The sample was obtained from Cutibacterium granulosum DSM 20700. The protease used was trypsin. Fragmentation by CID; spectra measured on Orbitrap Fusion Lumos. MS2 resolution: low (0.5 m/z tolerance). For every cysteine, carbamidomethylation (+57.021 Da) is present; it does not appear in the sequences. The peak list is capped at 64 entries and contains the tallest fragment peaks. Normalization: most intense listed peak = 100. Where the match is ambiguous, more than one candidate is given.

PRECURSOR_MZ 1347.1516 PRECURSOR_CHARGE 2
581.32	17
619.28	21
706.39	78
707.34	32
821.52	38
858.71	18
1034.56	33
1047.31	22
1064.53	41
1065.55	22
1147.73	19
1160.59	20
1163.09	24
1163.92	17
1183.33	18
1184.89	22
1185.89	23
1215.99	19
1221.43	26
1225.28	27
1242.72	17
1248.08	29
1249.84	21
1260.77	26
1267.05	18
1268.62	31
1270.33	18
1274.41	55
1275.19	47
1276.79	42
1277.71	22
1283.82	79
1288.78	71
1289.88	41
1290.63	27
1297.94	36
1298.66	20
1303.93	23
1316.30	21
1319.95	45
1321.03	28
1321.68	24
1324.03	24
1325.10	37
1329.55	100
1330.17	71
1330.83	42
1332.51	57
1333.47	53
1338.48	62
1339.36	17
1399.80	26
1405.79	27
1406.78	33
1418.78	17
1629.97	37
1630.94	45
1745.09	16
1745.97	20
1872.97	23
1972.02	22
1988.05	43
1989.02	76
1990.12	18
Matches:
* VPESVDANHDLVEPVRDDSPEFVK (0.90)
Modifications: none
Calculated mass: 2692.2980 Da
Precursor mass error: -3.5 ppm
Explained intensity: 38%
Bond coverage: 9 of 23
Residues the ladder does not order: P2-E3, S4-H9, L11-V12, P14-D17, S19-V23
Peaks accounted for:
581.32	17 ?
619.28	21 ?
706.39	78 y6
707.34	32 y6 iso1
821.52	38 y7
858.71	18 ?
1034.56	33 ?
1047.31	22 ?
1064.53	41 b10
1065.55	22 b10 iso1
1147.73	19 ?
1160.59	20 b11-NH3
1163.09	24 ?
1163.92	17 ?
1183.33	18 ?
1184.89	22 y21++
1185.89	23 ?
1215.99	19 ?
1221.43	26 ?
1225.28	27 ?
1242.72	17 ?
1248.08	29 ?
1249.84	21 ?
1260.77	26 ?
1267.05	18 ?
1268.62	31 ?
1270.33	18 ?
1274.41	55 b23++
1275.19	47 ?
1276.79	42 b12
1277.71	22 b12 iso1
1283.82	79 ?
1288.78	71 y11
1289.88	41 y11 iso1
1290.63	27 ?
1297.94	36 y23++
1298.66	20 ?
1303.93	23 ?
1316.30	21 ?
1319.95	45 ?
1321.03	28 ?
1321.68	24 ?
1324.03	24 ?
1325.10	37 ?
1329.55	100 ?
1330.17	71 ?
1330.83	42 ?
1332.51	57 ?
1333.47	53 ?
1338.48	62 precursor-H2O++
1339.36	17 ?
1399.80	26 y12-H2O
1405.79	27 b13
1406.78	33 ?
1418.78	17 ?
1629.97	37 y14
1630.94	45 y14 iso1
1745.09	16 y15
1745.97	20 y15 iso1
1872.97	23 b17
1972.02	22 ?
1988.05	43 b18
1989.02	76 ?
1990.12	18 ?